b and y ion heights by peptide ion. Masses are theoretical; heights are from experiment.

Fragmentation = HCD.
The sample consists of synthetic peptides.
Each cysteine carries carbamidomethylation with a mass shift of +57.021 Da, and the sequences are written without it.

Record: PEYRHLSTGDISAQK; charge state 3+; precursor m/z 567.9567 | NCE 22
147.113	214	y1
227.103	298	b2
275.171	70	y2
342.167	163	b5++
346.208	52	y3
398.709	711	b6++
410.214	46	y8++
433.241	158	y4
442.225	767	b7++
492.749	297	b8++
510.272	94	y10++
521.259	132	b9++
546.325	220	y5
578.773	696	b10++
635.315	245	b11++
656.852	48	y12++
661.352	89	y6
678.831	162	b12++
683.326	253	b5
714.349	276	b13++
718.373	314	y7
738.384	999	y13++
778.379	409	b14++
796.410	54	b6
802.905	565	y14++
819.421	362	y8
883.442	35	b7
906.453	455	y9

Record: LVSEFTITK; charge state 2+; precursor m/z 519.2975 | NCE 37
147.113	151	y1
213.160	441	b2
248.160	622	y2
300.192	35	b3
361.245	320	y3
429.234	6	b4
462.292	314	y4
609.361	342	y5
677.350	9	b6
738.403	95	y6
825.435	999	y7
924.504	145	y8

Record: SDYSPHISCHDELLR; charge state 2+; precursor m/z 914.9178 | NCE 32
175.119	161	y1
203.066	40	b2
288.203	34	y2
366.130	109	b3
401.287	72	y3
453.162	66	b4
530.330	245	y4
550.214	35	b5
571.785	32	y9++
640.314	314	y10++
645.357	83	y5
650.257	19	b11++
687.273	270	b6
688.841	937	y11++
732.357	120	y12++
782.416	78	y6
800.357	110	b7
813.888	212	y13++
871.402	35	y14++
887.389	32	b8
942.446	143	y7
1029.478	999	y8
1142.562	506	y9
1279.621	205	y10
1299.506	45	b11
1376.674	314	y11
1428.548	38	b12
1463.706	36	y12
1654.717	26	b14

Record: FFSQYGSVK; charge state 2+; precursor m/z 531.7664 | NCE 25
147.113	22	y1
246.181	9	y2
295.144	229	b2
333.213	14	y3
341.182	3	y6++
382.176	26	b3
384.698	16	y7++
390.235	46	y4
458.232	44	y8++
510.235	7	b4
553.298	99	y5
673.298	6	b5
681.357	68	y6
768.389	999	y7
915.457	151	y8

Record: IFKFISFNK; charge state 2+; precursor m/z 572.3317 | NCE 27
147.113	113	y1
261.156	432	y2
261.160	432	b2
389.255	121	b3
408.224	75	y3
442.255	948	y7++
442.257	948	b7++
495.256	355	y4
515.790	659	y8++
536.323	193	b4
608.340	385	y5
649.407	127	b5
736.439	31	b6
755.409	995	y6
883.504	999	y7
883.508	999	b7
997.551	41	b8
1030.572	219	y8

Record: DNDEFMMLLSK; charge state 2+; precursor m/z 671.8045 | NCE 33
147.113	336	y1
230.077	794	b2
234.145	999	y2
345.104	611	b3
347.229	744	y3
435.235	24	y7++
460.313	547	y4
474.147	159	b4
591.353	622	y5
621.215	48	b5
722.394	926	y6
752.256	45	b6
869.462	969	y7
883.296	16	b7
998.505	285	y8
1113.532	339	y9

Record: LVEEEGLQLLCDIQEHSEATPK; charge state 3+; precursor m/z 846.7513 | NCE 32
147.113	226	y1
213.160	988	b2
244.166	999	y2
342.202	243	b3
345.213	229	y3
416.250	90	y4
471.245	130	b4
545.293	68	y5
627.802	93	y11++
632.325	213	y6
707.817	272	y12++
764.359	442	y13++
769.384	325	y7
770.393	141	b7
820.901	291	y14++
884.930	181	y15++
898.427	273	y8
941.472	133	y16++
969.983	267	y17++
1026.485	330	y9
1034.504	114	y18++
1099.026	94	y19++
1139.569	240	y10
1163.547	147	y20++
1254.596	287	y11
1414.627	529	y12
1527.711	378	y13
1640.795	254	y14
1640.820	254	b14

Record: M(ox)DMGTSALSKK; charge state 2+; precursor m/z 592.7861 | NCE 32
147.113	157	y1
263.070	769	b2
275.208	117	y2
362.240	251	y3
394.110	320	b3
396.235	18	y8++
451.132	17	b4
461.755	174	y9++
475.324	121	y4
519.268	37	y10++
546.361	89	y5
552.179	16	b5
633.393	226	y6
710.248	13	b7
734.441	210	y7
791.462	999	y8
823.332	19	b8
910.365	33	b9
922.503	543	y9
1037.530	235	y10

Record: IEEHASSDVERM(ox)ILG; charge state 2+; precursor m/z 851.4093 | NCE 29
243.134	408	b2
509.235	750	b4
580.273	906	b5
627.291	190	b11++
665.825	737	y12++
667.305	278	b6
700.809	781	b12++
730.346	400	y13++
757.351	797	b13++
794.867	205	y14++
813.893	569	b14++
948.482	257	y8
1035.514	355	y9
1122.546	851	y10
1193.583	999	y11

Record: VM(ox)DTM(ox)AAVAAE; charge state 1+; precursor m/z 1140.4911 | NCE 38
148.060	109	y1
247.111	999	b2
362.138	878	b3
463.186	698	b4
610.221	233	b5
681.258	266	b6
752.295	154	b7

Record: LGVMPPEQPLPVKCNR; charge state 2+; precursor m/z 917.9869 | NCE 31
270.181	170	b3
401.222	8	b4
449.193	12	y3
498.274	13	b5
577.287	10	y4
669.353	40	y11++
717.880	999	y12++
773.409	83	y6
783.400	89	y13++
832.934	8	y14++
852.428	36	b8
983.545	158	y8
1111.604	33	y9
1240.647	12	y10
1337.699	101	y11
1434.752	178	y12

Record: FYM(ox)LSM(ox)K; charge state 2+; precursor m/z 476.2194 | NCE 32
147.113	191	y1
294.148	379	y2
311.139	312	b2
321.153	48	y5++
381.180	741	y3
402.685	275	y6++
458.174	236	b3
494.264	695	y4
641.300	999	y5
804.363	422	y6

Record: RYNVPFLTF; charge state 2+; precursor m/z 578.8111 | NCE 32
166.086	389	y1
267.134	554	y2
315.672	160	b5++
380.218	17	y3
389.206	20	b6++
434.215	76	b3
496.272	93	b8++
533.283	506	b4
624.339	39	y5
630.336	21	b5
777.404	999	b6
890.488	717	b7
991.536	153	b8